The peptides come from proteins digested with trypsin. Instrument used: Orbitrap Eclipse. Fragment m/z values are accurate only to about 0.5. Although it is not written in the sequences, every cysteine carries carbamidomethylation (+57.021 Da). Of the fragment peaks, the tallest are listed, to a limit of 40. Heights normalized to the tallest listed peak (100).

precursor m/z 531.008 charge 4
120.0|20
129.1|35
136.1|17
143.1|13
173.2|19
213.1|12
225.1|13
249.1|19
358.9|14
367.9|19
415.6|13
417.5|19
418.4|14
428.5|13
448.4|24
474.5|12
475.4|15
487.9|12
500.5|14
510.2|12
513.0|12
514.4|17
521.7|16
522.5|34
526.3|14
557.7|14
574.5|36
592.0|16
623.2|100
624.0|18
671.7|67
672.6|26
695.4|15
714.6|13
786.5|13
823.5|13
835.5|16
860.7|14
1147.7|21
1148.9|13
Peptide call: SHGYM(ox)STPPPVKEYLQDR
Probability correct: 0.90
Modifications: oxidation on M5 | Elemental formula: C93H141N25O30S | Calculated monoisotopic mass: 2119.9997 Da | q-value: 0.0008 | Order taken from the database: S1-H2, G3-T7, P10-K12, Y14-R18
Matched peaks: immonium Y at 136.1, b2 at 225.1, y10^3 at 415.6, b9^2 at 487.9, y4-NH3 at 514.4, y9^2 at 574.5, y10^2 at 623.2, y11^2 at 671.7, b13^2 at 714.6, y6 at 823.5, y9 at 1147.7